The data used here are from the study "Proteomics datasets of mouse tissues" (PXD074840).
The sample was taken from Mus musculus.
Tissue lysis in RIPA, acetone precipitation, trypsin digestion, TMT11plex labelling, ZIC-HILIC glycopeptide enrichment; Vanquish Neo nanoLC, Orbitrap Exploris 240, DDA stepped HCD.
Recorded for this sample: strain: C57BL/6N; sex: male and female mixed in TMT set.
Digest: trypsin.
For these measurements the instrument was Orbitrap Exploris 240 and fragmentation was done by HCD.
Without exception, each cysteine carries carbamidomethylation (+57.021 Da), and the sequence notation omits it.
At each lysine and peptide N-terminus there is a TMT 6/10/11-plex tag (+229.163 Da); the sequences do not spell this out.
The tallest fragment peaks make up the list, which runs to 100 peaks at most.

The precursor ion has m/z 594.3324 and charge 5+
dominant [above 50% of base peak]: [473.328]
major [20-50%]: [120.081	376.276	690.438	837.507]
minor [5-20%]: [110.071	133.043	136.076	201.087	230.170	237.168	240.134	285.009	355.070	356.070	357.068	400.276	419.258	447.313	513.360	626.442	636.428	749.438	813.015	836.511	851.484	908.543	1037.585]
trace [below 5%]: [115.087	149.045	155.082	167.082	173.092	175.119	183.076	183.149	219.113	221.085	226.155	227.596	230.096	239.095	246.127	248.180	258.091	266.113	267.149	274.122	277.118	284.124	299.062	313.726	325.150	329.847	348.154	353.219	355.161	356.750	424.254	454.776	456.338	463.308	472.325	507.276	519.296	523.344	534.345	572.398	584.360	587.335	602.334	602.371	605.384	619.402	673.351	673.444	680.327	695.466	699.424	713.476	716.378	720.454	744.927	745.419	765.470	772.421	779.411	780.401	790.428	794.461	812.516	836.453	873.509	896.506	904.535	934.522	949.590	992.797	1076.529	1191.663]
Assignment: GLLLSCIEDKNPCIFFEPK (confidence 99%)
Formula: C127[13C]12H222N27[15N]3O36S2 | Calculated mass: 2966.6218 Da | Explained intensity: 49% | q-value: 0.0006 | Species: Mus musculus | Neutral mass: 2966.626 Da | Residues whose order the peaks leave open: G1-L2, I7-K10, P12-I14
Peak labels:
376.276 → y1
473.328 → y2
237.168 → y2 2+
602.371 → y3
749.438 → y4
896.506 → y5
400.276 → b2
513.360 → b3
626.442 → b4
713.476 → b5
873.509 → b6
794.461 → b10 2+
851.484 → b11 2+
584.360 → y3-H2O
695.466 → b5-H2O
230.096 → PC-CO internal
246.127 → CI-CO internal
258.091 → PC internal
274.122 → CI internal
277.118 → FE internal
587.335 → DKN internal
602.334 → EDK internal
716.378 → EDKN internal
120.081 → F immonium
133.043 → C(cam) immonium
230.170 → whole tag
Likely interfering peptide: LLYAFAEATVPK, 3+, precursor 594.36. Ions: b2 456.338, y3 572.398, b3 619.402, y4 673.444, b4 690.438, b5 837.507, b6 908.543, b7 1037.585